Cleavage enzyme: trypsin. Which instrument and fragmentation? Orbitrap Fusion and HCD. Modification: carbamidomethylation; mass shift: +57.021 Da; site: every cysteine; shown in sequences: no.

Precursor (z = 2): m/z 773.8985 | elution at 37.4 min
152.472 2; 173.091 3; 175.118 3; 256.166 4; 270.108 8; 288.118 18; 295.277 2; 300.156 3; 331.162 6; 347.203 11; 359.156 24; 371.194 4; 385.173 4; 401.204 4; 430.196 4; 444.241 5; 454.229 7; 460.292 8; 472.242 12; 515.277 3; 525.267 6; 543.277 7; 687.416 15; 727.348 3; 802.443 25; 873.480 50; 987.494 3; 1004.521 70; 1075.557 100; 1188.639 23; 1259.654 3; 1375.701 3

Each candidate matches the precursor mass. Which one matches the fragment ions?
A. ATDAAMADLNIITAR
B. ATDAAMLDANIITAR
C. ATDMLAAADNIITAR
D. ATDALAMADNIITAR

Answer: D
Matched b and y fragment ions: 10 for A, 11 for B, 9 for C and 14 for D.

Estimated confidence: almost certain
Interpreted peaks: 1075.557 is y10 | 1004.521 is y9 | 873.480 is y8 | 802.443 is y7 | 359.156 is b4 | 1188.639 is y11 | 288.118 is b3 | 687.416 is y6 | 472.242 is b5 | 347.203 is y3 | 270.108 is b3-H2O | 460.292 is y4 | 543.277 is b6 | 454.229 is b5-H2O | 525.267 is b6-H2O | 331.162 is a4 | 371.194 is internal DALA | 401.204 is internal TDAL | 256.166 is internal ALA | 173.091 is b2 | 300.156 is internal DAL | 175.118 is y1 | 987.494 is y9-NH3 | 727.348 is b8-H2O